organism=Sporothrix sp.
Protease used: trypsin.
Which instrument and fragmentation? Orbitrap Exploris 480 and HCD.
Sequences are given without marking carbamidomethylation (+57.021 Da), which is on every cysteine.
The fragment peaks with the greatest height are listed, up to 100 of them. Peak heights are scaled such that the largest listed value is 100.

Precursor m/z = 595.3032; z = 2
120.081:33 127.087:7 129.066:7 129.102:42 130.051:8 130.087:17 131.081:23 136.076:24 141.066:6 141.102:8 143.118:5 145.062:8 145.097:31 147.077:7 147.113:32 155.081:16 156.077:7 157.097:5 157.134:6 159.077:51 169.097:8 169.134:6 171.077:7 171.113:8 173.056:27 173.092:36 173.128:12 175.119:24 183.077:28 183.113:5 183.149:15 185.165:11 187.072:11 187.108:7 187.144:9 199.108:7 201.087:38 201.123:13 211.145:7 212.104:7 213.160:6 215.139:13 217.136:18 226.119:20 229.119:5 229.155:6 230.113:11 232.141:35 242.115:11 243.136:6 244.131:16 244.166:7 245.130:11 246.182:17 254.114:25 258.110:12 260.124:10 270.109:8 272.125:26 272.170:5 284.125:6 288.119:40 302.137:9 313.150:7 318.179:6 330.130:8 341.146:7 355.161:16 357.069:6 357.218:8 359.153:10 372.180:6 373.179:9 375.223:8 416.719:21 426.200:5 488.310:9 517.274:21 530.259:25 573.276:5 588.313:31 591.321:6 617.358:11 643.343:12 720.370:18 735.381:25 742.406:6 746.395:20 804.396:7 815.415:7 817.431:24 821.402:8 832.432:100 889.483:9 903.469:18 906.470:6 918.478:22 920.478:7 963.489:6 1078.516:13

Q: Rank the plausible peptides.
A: [Acetyl]-ASATAEELEVK (confidence 99%)

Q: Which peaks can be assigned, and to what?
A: 129.102: y1-H2O, 130.087: y1-NH3, 147.113: y1, 173.092: a2, 183.077: b2-H2O, 201.087: b2, 229.155: y2-NH3, 242.115: internal SAT-H2O, 244.131: a3, 246.182: y2, 254.114: b3-H2O, 260.124: internal SAT, 272.125: b3, 284.125: internal TAE-H2O, 302.137: internal TAE, 330.130: internal AEE, 355.161: b4-H2O, 357.218: y3-H2O, 372.180: internal EEL, 375.223: y3, 426.200: b5-H2O, 488.310: y4, 530.259: y10-NH3(2+), 617.358: y5, 746.395: y6, 817.431: y7, 918.478: y8

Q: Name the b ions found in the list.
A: b2 and b3.

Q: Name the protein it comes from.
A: NTF2 domain-containing protein (SEUCBS140593_003674, A0ABP0BGS7, Sporothrix eucalyptigena), residues 2 to 12 (shared; other genes: 2).

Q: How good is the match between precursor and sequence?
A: theoretical_mz=595.3010; error=+3.7 ppm.

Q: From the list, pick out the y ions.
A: y1, y2, y3, y4, y5, y6, y7 and y8.